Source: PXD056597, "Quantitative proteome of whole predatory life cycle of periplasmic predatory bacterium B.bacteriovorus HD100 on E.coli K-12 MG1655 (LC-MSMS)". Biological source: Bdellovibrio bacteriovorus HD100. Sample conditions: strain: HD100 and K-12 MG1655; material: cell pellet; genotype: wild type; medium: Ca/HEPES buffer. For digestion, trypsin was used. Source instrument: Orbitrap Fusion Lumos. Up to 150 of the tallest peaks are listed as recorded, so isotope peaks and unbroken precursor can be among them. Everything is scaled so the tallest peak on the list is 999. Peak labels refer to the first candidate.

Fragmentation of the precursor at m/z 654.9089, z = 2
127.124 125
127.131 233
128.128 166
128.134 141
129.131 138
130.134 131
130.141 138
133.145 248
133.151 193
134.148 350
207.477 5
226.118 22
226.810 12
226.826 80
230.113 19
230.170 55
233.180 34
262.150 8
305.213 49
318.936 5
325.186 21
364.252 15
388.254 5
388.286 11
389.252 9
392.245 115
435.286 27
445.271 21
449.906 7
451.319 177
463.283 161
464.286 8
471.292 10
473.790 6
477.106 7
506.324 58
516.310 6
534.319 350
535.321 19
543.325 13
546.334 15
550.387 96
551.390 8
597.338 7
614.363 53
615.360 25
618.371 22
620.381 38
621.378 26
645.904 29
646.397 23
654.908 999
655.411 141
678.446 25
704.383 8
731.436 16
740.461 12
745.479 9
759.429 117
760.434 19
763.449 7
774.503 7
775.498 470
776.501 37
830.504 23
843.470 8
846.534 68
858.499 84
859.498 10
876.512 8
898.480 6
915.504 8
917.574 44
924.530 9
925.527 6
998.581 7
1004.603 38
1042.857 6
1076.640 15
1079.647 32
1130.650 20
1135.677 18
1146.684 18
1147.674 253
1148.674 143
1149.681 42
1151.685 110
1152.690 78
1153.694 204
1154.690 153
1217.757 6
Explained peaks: y1 +K(+304.21) (451.319), y2 +V (550.387), y3 +Q (678.446), y4 +P (775.498), y4(2+) (388.254), y5 +A (846.534), y6 +A (917.574), b1 +(+304.21)-S (392.245), b2 +A (463.283), b3 +A (534.319), b5 +PQ (759.429), b6 +V (858.499), b2-H2O (445.271), b3-H2O (516.310), a1 (364.252), a2 (435.286), a3 (506.324), a5 (731.436), a6 (830.504), prec-H2O(2+) (645.904), prec-NH3(2+) (646.397), prec(2+) (654.908), int(PQ) (226.118), int(PQV) (325.186), cleaved tag (305.213), reporter (127.124), reporter (127.131), reporter (128.128), reporter (128.134), reporter (129.131), reporter (130.134), reporter (130.141), reporter (133.145), reporter (133.151), reporter (134.148), b2 iso1 (464.286), b3 iso1 (535.321), y2 iso1 (551.390), prec(2+) iso1 (655.411), b5 iso1 (760.434), y4 iso1 (776.501), b6 iso1 (859.498)
Peptide call: (+304.21)-SAAPQVK(+304.21), 99%
Mods: a TMTpro tag on the N-terminus and a TMTpro tag on K7
Elemental formula: C46[13C]14H103N11[15N]4O16
Precursor error: -2.0 ppm
Explained intensity: 75%
Bonds covered: 6 of 6
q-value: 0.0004
Species: Bdellovibrio bacteriovorus
Stretches of unproven order: none